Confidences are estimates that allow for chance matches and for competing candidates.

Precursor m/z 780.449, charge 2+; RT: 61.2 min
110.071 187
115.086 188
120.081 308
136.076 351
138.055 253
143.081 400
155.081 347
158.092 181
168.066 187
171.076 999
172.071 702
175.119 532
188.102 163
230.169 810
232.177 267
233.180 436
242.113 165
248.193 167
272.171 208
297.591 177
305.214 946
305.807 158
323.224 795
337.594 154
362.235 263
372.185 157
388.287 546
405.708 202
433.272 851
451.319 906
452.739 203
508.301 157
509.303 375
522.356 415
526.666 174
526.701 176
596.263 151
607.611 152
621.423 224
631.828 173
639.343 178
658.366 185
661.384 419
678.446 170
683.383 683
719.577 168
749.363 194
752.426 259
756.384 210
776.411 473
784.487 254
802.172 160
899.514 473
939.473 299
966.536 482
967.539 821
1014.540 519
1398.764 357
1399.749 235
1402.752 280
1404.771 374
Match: [TMTpro]-QIN[Deamidated]DYVAK[TMTpro], 99%
PTMs: a TMTpro tag on the N-terminus, deamidation on N3 and a TMTpro tag on K8
Calculated mass: 1558.8852 Da
Intensity explained: 29%
Organism: Homo sapiens
Residues the ladder does not order: none
Annotated peaks: 136.08: imm Y; 305.21: intact tag; 433.27: b1; 451.32: y1; 522.36: y2; 621.42: y3; 661.38: b3; 776.41: b4; 784.49: y4; 899.51: y5; 939.47: b5; 1014.54: y6

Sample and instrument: Source organism: Homo sapiens. Digestion was done with trypsin. Instrument used: Orbitrap Exploris 480. Fragmentation used: HCD.